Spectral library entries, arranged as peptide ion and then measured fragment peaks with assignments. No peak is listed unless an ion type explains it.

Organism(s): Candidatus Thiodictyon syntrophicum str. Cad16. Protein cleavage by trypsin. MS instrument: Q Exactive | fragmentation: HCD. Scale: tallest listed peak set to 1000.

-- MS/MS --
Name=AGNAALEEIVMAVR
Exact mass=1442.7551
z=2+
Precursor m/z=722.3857
129.066, 131 b2; 175.119, 251 y1; 243.108, 293 b3;
297.119, 179 b4-NH3; 314.146, 184 b4; 575.332, 207 y5;
688.413, 203 y6; 817.464, 339 y7; 946.504, 1000 y8;
1059.589, 278 y9; 1060.589, 321 y9 13C; 1130.630, 273 y10
Certainty: confident, 99%

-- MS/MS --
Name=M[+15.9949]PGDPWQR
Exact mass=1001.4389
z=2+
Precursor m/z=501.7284
159.091, 24 W immonium; 175.119, 172 y1; 181.097, 119 b2-CH4SO;
238.118, 26 b3-CH4SO; 245.095, 40 b2; 270.108, 91 PGD internal;
284.106, 21 b3-H2O; 284.139, 42 PW internal; 286.150, 25 y2-NH3;
303.176, 32 y2; 353.144, 156 b4-CH4SO; 417.143, 44 b4;
428.208, 84 y7++; 469.728, 227 precursor-CH4SO++; 492.721, 49 precursor-H2O++;
493.221, 50 precursor-H2O++ 13C; 586.309, 1000 y4; 684.310, 48 y5-NH3;
701.338, 101 y5; 740.346, 32 y6-H2O; 758.359, 140 y6;
855.411, 128 y7
Certainty: confident, 99%

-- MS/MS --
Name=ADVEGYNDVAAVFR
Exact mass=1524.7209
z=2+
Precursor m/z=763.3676
120.081, 47 F immonium; 136.076, 81 Y immonium; 158.093, 29 y1-NH3;
159.076, 29 a2; 175.119, 44 y1; 187.072, 138 b2;
187.108, 134 DV-CO internal; 201.124, 133 VE-CO internal; 215.104, 29 DV internal;
229.118, 176 VE internal; 286.140, 322 b3; 322.188, 273 y2;
393.144, 32 YND internal; 415.182, 65 b4; 421.256, 173 y3;
492.293, 218 y4; 563.330, 532 y5; 662.399, 441 y6;
777.424, 280 y7; 874.448, 45 y8-NH3; 891.471, 666 y8;
1054.526, 299 y9; 1111.556, 1000 y10; 1240.596, 398 y11
Certainty: confident, 99%